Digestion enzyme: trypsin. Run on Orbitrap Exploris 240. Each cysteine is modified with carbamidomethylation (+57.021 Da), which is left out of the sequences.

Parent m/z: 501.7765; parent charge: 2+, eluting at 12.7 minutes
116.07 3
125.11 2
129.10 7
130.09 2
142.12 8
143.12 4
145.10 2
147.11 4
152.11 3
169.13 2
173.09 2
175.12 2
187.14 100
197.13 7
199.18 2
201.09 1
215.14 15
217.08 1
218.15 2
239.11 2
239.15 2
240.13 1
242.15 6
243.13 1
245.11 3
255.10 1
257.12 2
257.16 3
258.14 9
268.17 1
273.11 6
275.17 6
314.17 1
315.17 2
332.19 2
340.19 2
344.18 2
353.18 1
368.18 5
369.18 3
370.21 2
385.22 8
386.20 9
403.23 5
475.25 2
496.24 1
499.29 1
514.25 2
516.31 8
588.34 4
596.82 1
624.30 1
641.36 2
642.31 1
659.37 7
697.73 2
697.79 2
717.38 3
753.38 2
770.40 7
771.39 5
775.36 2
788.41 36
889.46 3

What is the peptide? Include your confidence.
LTAEIE(me)NAK
Certainty: 90%

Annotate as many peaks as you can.
129.10 y1-18, 130.09 y1-17, 145.10 TA-28 internal, 147.11 y1, 173.09 TA internal, 187.14 a2, 197.13 b2-18, 201.09 AE internal, 215.14 b2, 218.15 y2, 243.13 EI internal, 268.17 b3-18, 314.17 AEI internal, 315.17 y3-17, 332.19 y3, 475.25 y4, 588.34 y5, 717.38 y6, 770.40 y7-18, 771.39 y7-17, 788.41 y7, 889.46 y8

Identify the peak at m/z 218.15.
m/z 218.15 represents y2, namely the last 2 residues (AK), charge 1+.

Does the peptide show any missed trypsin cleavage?
No missed cleavages.